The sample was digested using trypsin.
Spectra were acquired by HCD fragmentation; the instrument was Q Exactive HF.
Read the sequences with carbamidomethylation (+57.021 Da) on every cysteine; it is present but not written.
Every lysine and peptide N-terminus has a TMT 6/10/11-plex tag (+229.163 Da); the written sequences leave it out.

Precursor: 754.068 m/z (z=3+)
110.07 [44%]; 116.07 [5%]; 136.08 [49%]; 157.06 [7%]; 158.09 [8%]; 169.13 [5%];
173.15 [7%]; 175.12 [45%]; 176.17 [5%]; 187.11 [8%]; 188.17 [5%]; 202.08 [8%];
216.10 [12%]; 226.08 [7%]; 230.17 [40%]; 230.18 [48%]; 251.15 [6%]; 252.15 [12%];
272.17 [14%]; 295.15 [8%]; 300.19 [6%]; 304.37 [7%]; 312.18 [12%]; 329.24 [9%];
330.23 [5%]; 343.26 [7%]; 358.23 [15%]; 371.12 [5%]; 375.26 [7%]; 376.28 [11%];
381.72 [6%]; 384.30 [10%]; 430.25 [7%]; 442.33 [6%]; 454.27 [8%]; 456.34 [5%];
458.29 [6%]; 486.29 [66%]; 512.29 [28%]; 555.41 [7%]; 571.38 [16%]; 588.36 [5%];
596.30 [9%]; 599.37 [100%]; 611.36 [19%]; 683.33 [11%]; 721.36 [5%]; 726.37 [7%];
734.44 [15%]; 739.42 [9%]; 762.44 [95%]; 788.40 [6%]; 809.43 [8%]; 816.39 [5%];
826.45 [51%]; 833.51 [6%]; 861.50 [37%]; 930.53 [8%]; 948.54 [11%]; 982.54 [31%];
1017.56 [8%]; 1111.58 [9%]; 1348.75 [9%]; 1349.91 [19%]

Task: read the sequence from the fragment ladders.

The 3+ precursor ion, m/z 754.068, has neutral mass 2259.182 Da.

With water plus a proton (19.018) as the starting point, the y ladder from the C-terminus reads:
y1 175.12: +156.10 = R
y2 312.18: +137.06 = H
y4 512.29: +200.11 = maybe L/I + S, or T + V; order not shown
y5 611.36: +99.07 = V
y6 739.42: +128.06 = Q
y7 826.45: +87.03 = S
y? 982.54: +156.09 = maybe R, or G + V; order not shown
y? 1111.58: +129.04 = E
How far from the last y ion to MH+? 1148.61 = a stretch that the mass alone does not identify

b ladder as read from the N-terminus, with a proton (1.007) as the base:
b1 358.23: +357.22 = Q with the terminal +229.16
b2 486.29: +128.06 = Q
b3 599.37: +113.08 = L/I
b4 762.44: +163.07 = Y
b5 861.50: +99.06 = V
b6 948.54: +87.04 = S

Given the precursor mass, the b ion at 948.54 and the y ion at 1111.58 break bonds that are 201.08 apart: maybe N + S; order not shown

Sequence with mass gaps: QQLYVS[gap 201.08]E[gap 156.09]SQV[gap 200.11]HR. Mass does not tell L from I, so L stands for either.

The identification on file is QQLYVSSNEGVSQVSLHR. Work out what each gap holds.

201.08 = SN (calculated 201.075)
156.09 = GV (calculated 156.090)
200.11 = SL (calculated 200.116)
Whole peptide: calculated 2259.181 Da, measured 2259.182.

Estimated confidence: secure
Interpreted peaks: 599.37 [b3], 762.44 [b4], 486.29 [b2], 826.45 [y7], 136.08 [imm(Y)], 175.12 [y1], 110.07 [imm(H)], 230.17 [cleaved tag], 861.50 [b5], 982.54 [y9], 512.29 [y4], 611.36 [y5], 571.38 [a3], 358.23 [b1], 734.44 [a4], 312.18 [y2], 216.10 [internal SQ], 948.54 [b6], 1111.58 [y10], 739.42 [y6], 295.15 [y2-NH3], 1017.56 [b7-H2O], 930.53 [b6-H2O], 187.11 [internal VS], 158.09 [y1-NH3], 202.08 [internal SN], 809.43 [y7-NH3], 833.51 [a5], 300.19 [internal VSL], 251.15 [internal LH], 458.29 [a2], 330.23 [a1]